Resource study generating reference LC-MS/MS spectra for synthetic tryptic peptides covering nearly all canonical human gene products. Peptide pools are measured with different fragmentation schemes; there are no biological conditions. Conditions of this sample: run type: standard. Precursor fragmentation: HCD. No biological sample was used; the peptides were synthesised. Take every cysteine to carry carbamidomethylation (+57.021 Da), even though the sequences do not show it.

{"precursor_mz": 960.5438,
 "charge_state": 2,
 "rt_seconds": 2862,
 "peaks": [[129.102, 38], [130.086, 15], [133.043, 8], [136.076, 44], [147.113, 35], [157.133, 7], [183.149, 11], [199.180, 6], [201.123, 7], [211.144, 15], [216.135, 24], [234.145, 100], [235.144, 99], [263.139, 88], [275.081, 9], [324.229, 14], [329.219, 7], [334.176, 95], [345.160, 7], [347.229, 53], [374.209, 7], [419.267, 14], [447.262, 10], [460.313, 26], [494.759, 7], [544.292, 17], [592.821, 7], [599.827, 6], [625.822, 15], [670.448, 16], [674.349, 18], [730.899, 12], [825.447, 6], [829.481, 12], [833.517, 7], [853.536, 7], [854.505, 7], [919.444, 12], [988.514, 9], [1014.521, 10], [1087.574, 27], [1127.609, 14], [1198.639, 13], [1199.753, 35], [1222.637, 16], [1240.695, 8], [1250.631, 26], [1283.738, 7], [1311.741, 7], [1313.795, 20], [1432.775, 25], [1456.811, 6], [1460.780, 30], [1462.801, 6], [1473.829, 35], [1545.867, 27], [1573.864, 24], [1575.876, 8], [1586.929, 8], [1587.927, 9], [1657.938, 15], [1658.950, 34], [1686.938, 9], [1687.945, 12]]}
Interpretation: YVAICNPLRYPIILSK
Match confidence: very high
PTMs: only the fixed ones; Molecular formula: C90H146N22O22S; Matched intensity: 89%; Neutral mass: 1919.073 Da; Stretches of unproven order: Y1-V2, P7-R9
What each peak is: 147.11 y1, 234.15 y2, 347.23 y3, 460.31 y4, 670.45 y6, 833.52 y7, 1199.75 y10, 1313.80 y11, 1473.83 y12, 1586.93 y13, 1657.94 y14, 829.48 y14^2, 263.14 b2, 334.18 b3, 447.26 b4, 1087.57 b9, 544.29 b9^2, 1250.63 b10, 625.82 b10^2, 674.35 b11^2, 1460.78 b12, 730.90 b12^2, 1573.86 b13, 1686.94 b14, 129.10 y1-H2O, 130.09 y1-NH3, 216.14 y2-H2O, 329.22 y3-H2O, 1456.81 y12-NH3, 235.14 a2, 419.27 a4, 1222.64 a10, 1432.78 a12, 1545.87 a13, 1658.95 a14, 183.15 internal-PL-CO, 201.12 internal-LS, 211.14 internal-PL, 275.08 internal-CN, 324.23 internal-PII, 345.16 internal-AIC, 374.21 internal-YPI, 133.04 imm. C(cam), 136.08 imm. Y, 1587.93 y13 iso1, 1687.95 b14 iso1